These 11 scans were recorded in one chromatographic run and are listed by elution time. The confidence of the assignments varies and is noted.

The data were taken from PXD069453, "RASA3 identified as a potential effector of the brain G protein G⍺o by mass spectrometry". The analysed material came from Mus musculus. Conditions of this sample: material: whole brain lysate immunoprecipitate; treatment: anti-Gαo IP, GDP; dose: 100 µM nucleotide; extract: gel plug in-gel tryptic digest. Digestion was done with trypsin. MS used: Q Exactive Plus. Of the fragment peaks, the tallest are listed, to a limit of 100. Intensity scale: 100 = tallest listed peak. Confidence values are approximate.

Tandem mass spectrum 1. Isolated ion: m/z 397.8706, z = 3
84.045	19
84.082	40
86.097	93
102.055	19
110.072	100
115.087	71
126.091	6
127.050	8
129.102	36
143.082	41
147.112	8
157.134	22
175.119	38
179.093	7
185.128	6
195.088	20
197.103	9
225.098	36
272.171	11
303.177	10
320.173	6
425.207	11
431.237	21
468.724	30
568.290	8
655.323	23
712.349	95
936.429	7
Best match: AALSHGSHQQR [secure, 99%]
Theoretical neutral mass: 1190.5905 Da
Ion assignments: 110.072 = immonium H, 712.349 = y_6, 86.097 = immonium L/I, 115.087 = a_2, 143.082 = b_2, 175.119 = y_1, 225.098 = internal SH, 468.724 = y_8(2+), 655.323 = y_5, 157.134 = internal AL-CO, 431.237 = y_3, 195.088 = internal HG, 84.045 = immonium Q-NH3, 425.207 = y_7(2+), 303.177 = y_2, 197.103 = internal SH-CO, 568.290 = y_4, 936.429 = y_8, 185.128 = internal AL

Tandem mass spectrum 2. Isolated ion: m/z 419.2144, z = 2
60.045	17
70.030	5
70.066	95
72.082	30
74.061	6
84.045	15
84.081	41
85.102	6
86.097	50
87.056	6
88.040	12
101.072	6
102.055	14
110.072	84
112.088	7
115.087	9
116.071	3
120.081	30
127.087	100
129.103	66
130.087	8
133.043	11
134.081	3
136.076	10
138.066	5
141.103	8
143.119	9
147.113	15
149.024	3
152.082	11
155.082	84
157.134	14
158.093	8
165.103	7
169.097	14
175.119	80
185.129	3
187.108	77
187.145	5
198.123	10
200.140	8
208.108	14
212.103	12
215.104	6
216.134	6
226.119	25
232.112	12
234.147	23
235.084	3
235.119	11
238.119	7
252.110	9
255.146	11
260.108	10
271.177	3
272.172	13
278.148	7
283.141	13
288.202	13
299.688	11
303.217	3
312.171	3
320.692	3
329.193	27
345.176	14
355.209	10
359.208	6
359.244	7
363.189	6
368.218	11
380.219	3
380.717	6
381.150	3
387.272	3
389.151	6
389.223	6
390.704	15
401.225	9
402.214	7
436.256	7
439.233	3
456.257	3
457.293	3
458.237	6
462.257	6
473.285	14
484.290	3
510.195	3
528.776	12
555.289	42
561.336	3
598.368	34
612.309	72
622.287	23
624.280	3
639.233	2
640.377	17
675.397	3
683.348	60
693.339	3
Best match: GPAGEPGPR [favoured, 70%]
Ion assignments: 127.087 = a_2, 70.066 = immonium P, 155.082 = b_2, 175.119 = y_1, 612.309 = y_6, 683.348 = y_7, 555.289 = y_5, 329.193 = y_3, 226.119 = b_3, 84.045 = immonium E-H2O, 390.704 = y_8(2+), 102.055 = immonium E, 208.108 = b_3-H2O, 169.097 = internal PA, 272.172 = y_2, 283.141 = b_4, 255.146 = y_2-NH3, 198.123 = a_3, 158.093 = y_1-NH3, 141.103 = internal PA-CO, 112.088 = immonium R-NH3, 278.148 = y_5(2+)

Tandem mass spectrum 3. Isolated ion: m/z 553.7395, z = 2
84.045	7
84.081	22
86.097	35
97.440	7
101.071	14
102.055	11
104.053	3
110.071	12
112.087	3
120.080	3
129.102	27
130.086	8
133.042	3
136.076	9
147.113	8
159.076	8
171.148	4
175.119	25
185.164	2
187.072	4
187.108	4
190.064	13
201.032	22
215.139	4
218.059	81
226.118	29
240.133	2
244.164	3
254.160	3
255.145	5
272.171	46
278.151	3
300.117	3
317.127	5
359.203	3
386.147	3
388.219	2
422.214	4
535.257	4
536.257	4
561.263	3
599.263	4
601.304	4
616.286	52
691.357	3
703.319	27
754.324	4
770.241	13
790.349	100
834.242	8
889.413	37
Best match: GC(+57.02)VSSPC(+57.02)SPR [secure, 99%]
Theoretical neutral mass: 1105.4645 Da
Ion assignments: 790.349 = y_7, 218.059 = b_2, 616.286 = y_5, 272.171 = y_2, 889.413 = y_8, 703.319 = y_6, 175.119 = y_1, 190.064 = a_2, 317.127 = b_3, 255.145 = y_2-NH3, 187.108 = internal VS, 599.263 = y_5-NH3, 359.203 = y_3, 133.042 = immonium C(cam), 386.147 = b_4-H2O, 112.087 = immonium R-NH3, 254.160 = y_2-H2O

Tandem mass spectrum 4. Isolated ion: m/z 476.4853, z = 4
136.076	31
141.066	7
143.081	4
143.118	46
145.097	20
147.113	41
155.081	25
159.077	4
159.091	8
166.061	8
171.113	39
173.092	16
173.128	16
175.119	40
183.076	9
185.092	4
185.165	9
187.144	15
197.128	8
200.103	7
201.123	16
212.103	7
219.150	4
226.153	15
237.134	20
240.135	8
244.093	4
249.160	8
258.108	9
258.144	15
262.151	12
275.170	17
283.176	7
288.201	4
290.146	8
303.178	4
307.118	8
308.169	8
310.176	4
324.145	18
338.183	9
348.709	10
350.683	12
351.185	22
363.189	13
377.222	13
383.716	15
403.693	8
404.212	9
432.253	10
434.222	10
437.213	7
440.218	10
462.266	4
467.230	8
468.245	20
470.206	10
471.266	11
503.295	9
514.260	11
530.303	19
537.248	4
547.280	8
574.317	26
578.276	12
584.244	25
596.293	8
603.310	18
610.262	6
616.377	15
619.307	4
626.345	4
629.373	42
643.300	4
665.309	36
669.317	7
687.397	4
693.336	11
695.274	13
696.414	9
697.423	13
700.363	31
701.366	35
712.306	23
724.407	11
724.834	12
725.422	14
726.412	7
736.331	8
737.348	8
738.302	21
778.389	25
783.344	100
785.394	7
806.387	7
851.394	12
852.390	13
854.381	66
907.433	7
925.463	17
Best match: ATGPKPDSSHFISGSASEK [secure, 99%]
Theoretical neutral mass: 1901.9119 Da
Ion assignments: 147.113 = y_1, 665.309 = y_7, 778.389 = y_8, 155.081 = b_2-H2O, 145.097 = a_2, 925.463 = y_9, 173.092 = b_2, 258.144 = y_2-H2O, 363.189 = y_3, 578.276 = y_6, 724.834 = y_14(2+), 434.222 = y_4, 737.348 = b_8-NH3, 907.433 = y_18-H2O(2+), 212.103 = b_3-H2O

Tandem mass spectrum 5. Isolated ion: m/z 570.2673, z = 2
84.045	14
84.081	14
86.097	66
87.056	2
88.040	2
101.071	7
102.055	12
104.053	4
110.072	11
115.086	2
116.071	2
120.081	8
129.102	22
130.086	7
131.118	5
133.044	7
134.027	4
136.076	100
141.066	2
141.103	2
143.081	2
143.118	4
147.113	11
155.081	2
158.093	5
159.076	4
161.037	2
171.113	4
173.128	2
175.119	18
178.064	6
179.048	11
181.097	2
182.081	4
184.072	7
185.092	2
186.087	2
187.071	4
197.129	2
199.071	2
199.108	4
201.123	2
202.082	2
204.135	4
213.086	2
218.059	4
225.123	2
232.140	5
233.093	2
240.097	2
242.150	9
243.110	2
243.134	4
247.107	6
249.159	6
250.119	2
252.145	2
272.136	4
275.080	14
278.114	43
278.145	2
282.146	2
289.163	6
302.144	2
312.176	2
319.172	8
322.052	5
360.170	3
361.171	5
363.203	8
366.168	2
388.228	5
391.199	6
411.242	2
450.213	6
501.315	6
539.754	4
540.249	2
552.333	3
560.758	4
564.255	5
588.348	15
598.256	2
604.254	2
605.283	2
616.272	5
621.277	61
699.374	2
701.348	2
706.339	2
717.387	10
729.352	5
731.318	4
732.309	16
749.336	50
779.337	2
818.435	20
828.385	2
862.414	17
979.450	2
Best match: GGYLQGNMSGR [secure, 99%]
Theoretical neutral mass: 1138.5189 Da
Ion assignments: 136.076 = immonium Y, 86.097 = immonium L/I, 621.277 = y_6, 749.336 = y_7, 278.114 = b_3, 175.119 = y_1, 862.414 = y_8, 732.309 = y_7-NH3, 84.045 = immonium Q-NH3, 242.150 = internal LQ, 363.203 = a_4, 319.172 = y_3, 101.071 = immonium Q, 391.199 = b_4, 450.213 = y_4, 564.255 = y_5, 158.093 = y_1-NH3, 232.140 = y_2, 104.053 = immonium M, 186.087 = internal QG, 250.119 = a_3, 366.168 = y_7-H2O(2+), 87.056 = a_2, 604.254 = y_6-NH3, 302.144 = y_3-NH3

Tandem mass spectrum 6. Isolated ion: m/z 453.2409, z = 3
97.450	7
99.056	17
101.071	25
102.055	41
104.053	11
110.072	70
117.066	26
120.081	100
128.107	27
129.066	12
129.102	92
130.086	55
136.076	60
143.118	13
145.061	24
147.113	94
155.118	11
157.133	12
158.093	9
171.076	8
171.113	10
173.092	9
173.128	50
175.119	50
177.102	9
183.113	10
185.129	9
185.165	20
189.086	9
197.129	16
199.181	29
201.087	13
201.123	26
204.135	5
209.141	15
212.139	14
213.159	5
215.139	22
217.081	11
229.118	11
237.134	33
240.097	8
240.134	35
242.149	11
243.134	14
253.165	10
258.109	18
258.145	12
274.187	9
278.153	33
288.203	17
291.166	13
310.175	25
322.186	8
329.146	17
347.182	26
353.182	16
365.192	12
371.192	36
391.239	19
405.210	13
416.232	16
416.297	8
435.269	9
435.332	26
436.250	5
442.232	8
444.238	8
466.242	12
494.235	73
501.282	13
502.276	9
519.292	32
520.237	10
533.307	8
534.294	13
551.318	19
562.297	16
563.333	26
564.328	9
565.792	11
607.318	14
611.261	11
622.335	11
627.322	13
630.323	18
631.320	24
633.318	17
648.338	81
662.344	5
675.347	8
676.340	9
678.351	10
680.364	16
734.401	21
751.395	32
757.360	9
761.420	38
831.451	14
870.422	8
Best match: HVQELAEQLYK [secure, 99%]
Theoretical neutral mass: 1356.7038 Da
Ion assignments: 147.113 = y_1, 129.102 = y_1-H2O, 494.235 = b_4, 110.072 = immonium H, 136.076 = immonium Y, 130.086 = y_1-NH3, 102.055 = immonium E, 371.192 = internal QEL, 237.134 = b_2, 751.395 = y_6, 347.182 = b_3-H2O, 101.071 = immonium Q, 310.175 = y_2, 551.318 = y_4, 329.146 = internal AEQ, 680.364 = y_5, 353.182 = internal QEL-H2O, 209.141 = a_2, 607.318 = b_5, 405.210 = internal QLY, 534.294 = y_4-NH3, 466.242 = a_4, 365.192 = b_3, 678.351 = b_6, 442.232 = internal QELA, 533.307 = y_4-H2O, 662.344 = y_5-H2O

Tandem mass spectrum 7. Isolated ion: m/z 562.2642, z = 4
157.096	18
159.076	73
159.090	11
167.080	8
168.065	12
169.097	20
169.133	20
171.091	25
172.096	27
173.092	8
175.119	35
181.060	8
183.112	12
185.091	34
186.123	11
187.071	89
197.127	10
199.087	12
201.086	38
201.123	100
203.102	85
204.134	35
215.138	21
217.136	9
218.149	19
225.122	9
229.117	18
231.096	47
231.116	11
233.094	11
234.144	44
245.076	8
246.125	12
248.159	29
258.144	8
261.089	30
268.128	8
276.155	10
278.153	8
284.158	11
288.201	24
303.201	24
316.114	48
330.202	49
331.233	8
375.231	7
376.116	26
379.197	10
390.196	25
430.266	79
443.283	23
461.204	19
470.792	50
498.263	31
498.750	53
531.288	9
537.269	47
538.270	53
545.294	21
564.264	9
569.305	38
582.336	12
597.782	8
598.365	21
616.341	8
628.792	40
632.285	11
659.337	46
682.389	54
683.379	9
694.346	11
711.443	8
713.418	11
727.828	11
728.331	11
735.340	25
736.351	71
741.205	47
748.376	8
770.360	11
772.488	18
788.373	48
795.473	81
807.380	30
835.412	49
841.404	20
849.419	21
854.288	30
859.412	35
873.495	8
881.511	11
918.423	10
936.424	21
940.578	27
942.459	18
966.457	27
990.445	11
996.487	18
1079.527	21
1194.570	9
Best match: KAVSMHEVNMEMAENDPVSK [probable, 90%]
Theoretical neutral mass: 2245.0177 Da
Ion assignments: 430.266 = y_4, 498.750 = b_9(2+), 788.373 = y_7, 659.337 = y_6, 234.144 = y_2, 628.792 = b_11(2+), 859.412 = y_8, 545.294 = y_5, 841.404 = y_8-H2O, 996.487 = b_9, 183.112 = b_2-NH3, 770.360 = y_7-H2O, 990.445 = y_9, 564.264 = b_10(2+)

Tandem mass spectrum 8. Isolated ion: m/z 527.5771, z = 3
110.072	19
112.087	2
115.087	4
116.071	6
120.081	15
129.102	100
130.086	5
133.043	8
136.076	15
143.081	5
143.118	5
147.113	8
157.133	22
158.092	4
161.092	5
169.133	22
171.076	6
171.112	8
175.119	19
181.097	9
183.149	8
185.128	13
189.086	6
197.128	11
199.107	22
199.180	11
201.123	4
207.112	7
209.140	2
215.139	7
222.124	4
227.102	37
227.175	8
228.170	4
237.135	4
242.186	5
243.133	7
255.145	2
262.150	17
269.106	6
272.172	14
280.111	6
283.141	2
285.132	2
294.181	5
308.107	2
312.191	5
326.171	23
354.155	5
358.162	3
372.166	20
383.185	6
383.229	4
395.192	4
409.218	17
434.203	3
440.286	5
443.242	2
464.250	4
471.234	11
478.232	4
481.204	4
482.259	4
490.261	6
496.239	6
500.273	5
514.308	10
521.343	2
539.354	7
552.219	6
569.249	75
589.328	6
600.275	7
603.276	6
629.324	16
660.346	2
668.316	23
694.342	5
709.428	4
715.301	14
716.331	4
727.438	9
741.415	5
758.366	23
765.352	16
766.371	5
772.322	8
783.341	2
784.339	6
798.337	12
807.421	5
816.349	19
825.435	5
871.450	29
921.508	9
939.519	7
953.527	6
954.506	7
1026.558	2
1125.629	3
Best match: SFHVEDTPVC(+57.02)FSR [secure, 99%]
Theoretical neutral mass: 1579.7089 Da
Ion assignments: 569.249 = y_4, 668.316 = y_5, 372.166 = b_3, 110.072 = immonium H, 816.349 = b_7, 175.119 = y_1, 262.150 = y_2, 409.218 = y_3, 120.081 = immonium F, 715.301 = b_6, 798.337 = b_7-H2O, 471.234 = b_4, 133.043 = immonium C(cam), 600.275 = b_5, 207.112 = a_2, 383.185 = y_6(2+), 552.219 = y_4-NH3, 354.155 = b_3-H2O, 481.204 = internal HVED, 158.092 = y_1-NH3, 443.242 = a_4, 112.087 = immonium R-NH3, 285.132 = y_4(2+)

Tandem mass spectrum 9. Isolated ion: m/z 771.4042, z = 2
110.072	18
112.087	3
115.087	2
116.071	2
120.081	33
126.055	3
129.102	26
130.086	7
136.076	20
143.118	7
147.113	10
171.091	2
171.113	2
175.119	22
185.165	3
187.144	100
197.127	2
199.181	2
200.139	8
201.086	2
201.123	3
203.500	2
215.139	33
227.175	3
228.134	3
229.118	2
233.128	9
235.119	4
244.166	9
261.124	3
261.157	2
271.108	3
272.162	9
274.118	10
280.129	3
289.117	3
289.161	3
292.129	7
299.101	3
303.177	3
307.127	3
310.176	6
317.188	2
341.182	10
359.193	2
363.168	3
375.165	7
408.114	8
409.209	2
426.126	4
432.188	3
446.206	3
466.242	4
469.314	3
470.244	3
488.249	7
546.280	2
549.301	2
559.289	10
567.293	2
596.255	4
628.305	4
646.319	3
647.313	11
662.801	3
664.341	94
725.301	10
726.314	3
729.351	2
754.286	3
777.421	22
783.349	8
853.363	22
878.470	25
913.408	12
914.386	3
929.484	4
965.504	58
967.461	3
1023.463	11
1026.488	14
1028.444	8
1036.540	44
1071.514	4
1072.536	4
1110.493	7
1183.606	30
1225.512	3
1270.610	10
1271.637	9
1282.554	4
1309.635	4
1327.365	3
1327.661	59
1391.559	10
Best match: TIGSFASTLPTYQR [secure, 99%]
Theoretical neutral mass: 1540.7886 Da
Ion assignments: 187.144 = a_2, 664.341 = b_7, 1327.661 = y_12, 965.504 = y_8, 1036.540 = y_9, 215.139 = b_2, 120.081 = immonium F, 1183.606 = y_10, 878.470 = b_9, 175.119 = y_1, 777.421 = y_6, 136.076 = immonium Y, 647.313 = y_5-NH3, 559.289 = b_6-H2O, 341.182 = b_4-H2O, 272.162 = b_3, 244.166 = a_3, 292.129 = internal YQ, 488.249 = b_5-H2O, 143.118 = internal IG-CO, 466.242 = y_3, 1309.635 = y_12-H2O, 646.319 = b_7-H2O, 303.177 = y_2, 363.168 = internal GSFA, 112.087 = immonium R-NH3, 197.127 = b_2-H2O, 171.113 = internal IG, 567.293 = y_4, 359.193 = b_4

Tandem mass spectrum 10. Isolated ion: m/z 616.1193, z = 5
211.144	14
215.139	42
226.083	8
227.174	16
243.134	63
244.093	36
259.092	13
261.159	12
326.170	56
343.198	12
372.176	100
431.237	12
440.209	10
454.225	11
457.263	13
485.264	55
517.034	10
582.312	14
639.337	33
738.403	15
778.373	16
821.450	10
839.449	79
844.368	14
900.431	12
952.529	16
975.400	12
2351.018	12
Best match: IEEIPLDQVDIDKENEMLITVAHFHK [probable, 90%]
Theoretical neutral mass: 3075.5587 Da
Ion assignments: 372.176 = b_3, 839.449 = y_7, 243.134 = b_2, 326.170 = internal PLD, 485.264 = b_4, 215.139 = a_2, 244.093 = internal DQ, 639.337 = y_5, 952.529 = y_8, 227.174 = internal LI, 738.403 = y_6, 582.312 = b_5, 211.144 = internal IP, 259.092 = internal EE, 457.263 = a_4, 431.237 = y_3, 821.450 = y_7-H2O

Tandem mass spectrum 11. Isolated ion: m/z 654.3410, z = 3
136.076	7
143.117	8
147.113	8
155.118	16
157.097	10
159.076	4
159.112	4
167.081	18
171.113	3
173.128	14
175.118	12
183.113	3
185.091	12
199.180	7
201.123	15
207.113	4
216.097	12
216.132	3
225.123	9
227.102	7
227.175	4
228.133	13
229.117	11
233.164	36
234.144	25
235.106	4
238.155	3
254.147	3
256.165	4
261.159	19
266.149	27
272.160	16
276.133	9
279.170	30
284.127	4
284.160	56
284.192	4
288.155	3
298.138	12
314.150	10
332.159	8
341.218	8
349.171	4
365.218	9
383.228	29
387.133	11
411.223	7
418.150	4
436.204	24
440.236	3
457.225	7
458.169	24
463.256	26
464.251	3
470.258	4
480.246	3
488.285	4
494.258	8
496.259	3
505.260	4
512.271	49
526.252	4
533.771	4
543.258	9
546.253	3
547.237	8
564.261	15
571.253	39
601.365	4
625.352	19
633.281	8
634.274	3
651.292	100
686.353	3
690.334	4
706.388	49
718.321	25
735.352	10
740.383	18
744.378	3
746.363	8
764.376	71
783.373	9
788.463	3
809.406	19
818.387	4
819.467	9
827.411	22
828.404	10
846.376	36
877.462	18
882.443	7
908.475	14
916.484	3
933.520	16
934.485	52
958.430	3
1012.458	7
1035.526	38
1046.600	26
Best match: VPSVLTSHSSKM(+15.99)EAGISSK [probable, 85%]
Theoretical neutral mass: 1959.9935 Da
Ion assignments: 764.376 = b_15(2+), 284.160 = b_3, 383.228 = b_4, 266.149 = b_3-H2O, 234.144 = y_2, 908.475 = b_9, 365.218 = b_4-H2O, 147.113 = y_1, 256.165 = a_3, 288.155 = internal ISS, 216.132 = y_2-H2O
Further peaks fit a co-eluting peptide: FILNLPTFSVR [z=2] - 175.118 = y_1, 261.159 = b_2, 488.285 = b_4, 601.365 = b_5, 706.388 = y_6, 819.467 = y_7, 1046.600 = y_9